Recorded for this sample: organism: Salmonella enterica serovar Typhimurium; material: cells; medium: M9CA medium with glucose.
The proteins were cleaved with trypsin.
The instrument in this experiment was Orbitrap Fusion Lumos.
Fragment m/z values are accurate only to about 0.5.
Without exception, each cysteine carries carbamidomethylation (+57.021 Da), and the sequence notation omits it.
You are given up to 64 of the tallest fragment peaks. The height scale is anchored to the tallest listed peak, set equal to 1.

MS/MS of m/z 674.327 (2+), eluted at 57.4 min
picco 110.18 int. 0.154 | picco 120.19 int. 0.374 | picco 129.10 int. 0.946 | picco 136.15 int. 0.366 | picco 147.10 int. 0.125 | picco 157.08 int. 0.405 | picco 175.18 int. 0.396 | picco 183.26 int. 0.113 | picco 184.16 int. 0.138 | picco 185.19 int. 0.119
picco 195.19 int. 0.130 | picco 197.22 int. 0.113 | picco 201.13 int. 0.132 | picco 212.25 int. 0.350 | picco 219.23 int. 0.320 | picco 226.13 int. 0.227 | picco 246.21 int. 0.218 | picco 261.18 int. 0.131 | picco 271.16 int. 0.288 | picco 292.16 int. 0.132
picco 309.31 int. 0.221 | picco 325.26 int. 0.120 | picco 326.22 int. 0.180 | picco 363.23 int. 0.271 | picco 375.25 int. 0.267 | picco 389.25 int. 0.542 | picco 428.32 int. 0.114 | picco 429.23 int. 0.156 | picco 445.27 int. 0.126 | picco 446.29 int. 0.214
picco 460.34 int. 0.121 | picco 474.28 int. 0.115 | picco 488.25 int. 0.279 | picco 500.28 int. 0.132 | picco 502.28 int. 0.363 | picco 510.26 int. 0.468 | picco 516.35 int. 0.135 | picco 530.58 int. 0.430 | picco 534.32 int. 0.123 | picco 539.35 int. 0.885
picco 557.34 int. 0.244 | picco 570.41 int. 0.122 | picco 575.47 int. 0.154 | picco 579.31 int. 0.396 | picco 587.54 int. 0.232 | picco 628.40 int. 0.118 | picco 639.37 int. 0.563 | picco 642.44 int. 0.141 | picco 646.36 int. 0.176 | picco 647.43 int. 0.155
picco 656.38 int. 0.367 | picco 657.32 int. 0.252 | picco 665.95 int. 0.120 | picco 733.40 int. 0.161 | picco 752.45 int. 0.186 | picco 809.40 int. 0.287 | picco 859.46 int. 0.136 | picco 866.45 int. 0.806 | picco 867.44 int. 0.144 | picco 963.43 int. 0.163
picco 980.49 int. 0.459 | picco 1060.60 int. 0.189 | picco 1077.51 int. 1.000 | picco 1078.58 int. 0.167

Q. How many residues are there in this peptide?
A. Peptide length = 13 residues.

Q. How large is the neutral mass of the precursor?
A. Take the m/z, subtract 1.00728, multiply what remains by 2, and you get 1346.639 Da.

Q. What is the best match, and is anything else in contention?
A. GVNPNGGIEFGMR
Confidence in the match: very high, 99%

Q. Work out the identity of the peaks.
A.
175.18	y1 +R
363.23	y3 +GM
510.26	y4 +F
639.37	y5 +E
752.45	y6 +I
809.40	y7 +G
866.45	y8 +G
980.49	y9 +N
1077.51	y10 +P
157.08	b2 +GV
271.16	b3 +N
963.43	y9-NH3
579.31	b7-NH3
129.10	a2
539.35	b6 or y10++
120.19	Imm-F
867.44	y8 iso1
1078.58	y10 iso1

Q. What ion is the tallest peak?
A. Identity of m/z 1077.51: y10 - the last 10 residues (PNGGIEFGMR), charge 1+.